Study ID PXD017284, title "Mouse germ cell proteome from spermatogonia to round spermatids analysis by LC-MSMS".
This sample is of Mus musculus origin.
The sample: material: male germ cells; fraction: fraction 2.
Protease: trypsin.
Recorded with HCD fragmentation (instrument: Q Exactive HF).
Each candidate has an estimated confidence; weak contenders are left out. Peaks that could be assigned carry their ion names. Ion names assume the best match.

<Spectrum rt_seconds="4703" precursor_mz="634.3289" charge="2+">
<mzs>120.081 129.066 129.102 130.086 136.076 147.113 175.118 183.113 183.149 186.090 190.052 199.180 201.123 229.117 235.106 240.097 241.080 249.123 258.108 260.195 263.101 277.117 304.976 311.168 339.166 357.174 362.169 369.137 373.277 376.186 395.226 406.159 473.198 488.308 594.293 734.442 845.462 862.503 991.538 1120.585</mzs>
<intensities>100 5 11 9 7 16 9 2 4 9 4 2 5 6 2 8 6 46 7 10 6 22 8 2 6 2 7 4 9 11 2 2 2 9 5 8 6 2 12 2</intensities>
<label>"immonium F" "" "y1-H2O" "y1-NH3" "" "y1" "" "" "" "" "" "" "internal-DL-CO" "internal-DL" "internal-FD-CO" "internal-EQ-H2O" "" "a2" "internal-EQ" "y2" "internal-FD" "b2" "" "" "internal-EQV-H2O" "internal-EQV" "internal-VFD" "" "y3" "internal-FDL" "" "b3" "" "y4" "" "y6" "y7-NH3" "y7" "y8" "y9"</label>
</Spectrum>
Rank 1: FEEQVFDLLK - firm, 99%
Modifications: none
Theoretical neutral mass: 1266.6496 Da
Explained intensity: 82%
Taxon: Mus musculus
Precursor neutral mass: 1266.643 Da
Order not shown by the fragments: V5-F6